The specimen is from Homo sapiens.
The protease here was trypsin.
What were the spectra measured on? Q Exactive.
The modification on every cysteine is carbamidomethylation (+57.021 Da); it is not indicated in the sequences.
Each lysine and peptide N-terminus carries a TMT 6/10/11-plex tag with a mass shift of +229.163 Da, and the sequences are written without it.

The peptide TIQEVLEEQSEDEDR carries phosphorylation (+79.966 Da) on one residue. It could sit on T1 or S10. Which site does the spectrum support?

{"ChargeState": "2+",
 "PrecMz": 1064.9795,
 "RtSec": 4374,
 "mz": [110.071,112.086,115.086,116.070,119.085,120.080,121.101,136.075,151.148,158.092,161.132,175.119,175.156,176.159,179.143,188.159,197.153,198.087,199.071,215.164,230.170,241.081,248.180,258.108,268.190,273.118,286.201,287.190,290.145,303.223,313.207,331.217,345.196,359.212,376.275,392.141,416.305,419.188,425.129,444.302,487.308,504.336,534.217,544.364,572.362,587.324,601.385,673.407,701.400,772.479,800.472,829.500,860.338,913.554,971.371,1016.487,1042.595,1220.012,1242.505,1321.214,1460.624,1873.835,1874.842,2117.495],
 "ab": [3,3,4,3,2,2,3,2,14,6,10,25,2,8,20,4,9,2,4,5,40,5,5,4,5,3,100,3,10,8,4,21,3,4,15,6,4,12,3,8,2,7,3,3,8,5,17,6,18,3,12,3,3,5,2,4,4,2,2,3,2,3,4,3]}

The site of modification is S10; the peptide is TIQEVLEEQS(ph)EDEDR. Looking at b1 at 331.217, b4 at 701.400 and b5 at 800.472, the match is with S10, not with T1.

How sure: firm
Fragment matches: 175.119 (y1), 290.145 (y2), 419.188 (y3), 534.217 (y4), 331.217 (b1), 444.302 (b2), 572.362 (b3), 701.400 (b4), 800.472 (b5), 913.554 (b6), 1042.595 (b7), 158.092 (y1-NH3), 273.118 (y2-NH3), 860.338 (y7-H3PO4), 303.223 (a1), 416.305 (a2), 544.364 (a3), 673.407 (a4), 772.479 (a5), 112.086 (imm(R-NH3)), 230.170 (cleaved tag)